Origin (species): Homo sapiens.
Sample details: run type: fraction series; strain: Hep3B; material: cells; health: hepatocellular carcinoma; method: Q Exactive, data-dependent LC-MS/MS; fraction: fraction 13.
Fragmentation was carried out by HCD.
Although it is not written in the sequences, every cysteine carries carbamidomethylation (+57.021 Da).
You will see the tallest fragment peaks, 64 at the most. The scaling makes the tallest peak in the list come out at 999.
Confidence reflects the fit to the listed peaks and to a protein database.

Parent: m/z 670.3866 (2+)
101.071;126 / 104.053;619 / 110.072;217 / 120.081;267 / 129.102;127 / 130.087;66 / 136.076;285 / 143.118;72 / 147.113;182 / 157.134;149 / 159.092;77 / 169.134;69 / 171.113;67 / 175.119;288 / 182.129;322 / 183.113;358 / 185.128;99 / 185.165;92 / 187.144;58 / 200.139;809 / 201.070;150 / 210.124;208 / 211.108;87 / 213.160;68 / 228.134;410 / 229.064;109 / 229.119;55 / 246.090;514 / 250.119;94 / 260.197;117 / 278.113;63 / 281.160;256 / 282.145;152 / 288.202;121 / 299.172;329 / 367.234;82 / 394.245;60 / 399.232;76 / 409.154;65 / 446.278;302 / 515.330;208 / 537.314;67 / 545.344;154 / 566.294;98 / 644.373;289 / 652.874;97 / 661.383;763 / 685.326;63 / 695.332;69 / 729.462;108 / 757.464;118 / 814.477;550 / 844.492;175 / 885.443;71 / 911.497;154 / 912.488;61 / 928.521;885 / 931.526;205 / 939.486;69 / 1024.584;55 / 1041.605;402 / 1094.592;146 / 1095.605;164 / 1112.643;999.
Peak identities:
a1 101.07
int VA-CO 143.12
int AL-CO 157.13
int VA 171.11
y1 175.12
int AL 185.13
a2 200.14
b2-H2O 210.12
b2-NH3 211.11
b2 228.13
b3-H2O 281.16
b3-NH3 282.15
y2 288.20
b3 299.17
b4-H2O 394.25
y7-NH3(2+) 399.23
y4 515.33
b6-NH3 566.29
y5 644.37
p-H2O(2+) 661.38
y7 814.48
y8-NH3 911.50
y8 928.52
b9 939.49
y9-NH3 1024.58
y9 1041.61
y10 1112.64
Best hit: QVALNGLENILR [99%]
Modified residues: none
Chemical formula: C58H102N18O18
Explained intensity: 57%
Residues the ladder does not order: Q1-V2, G6-L7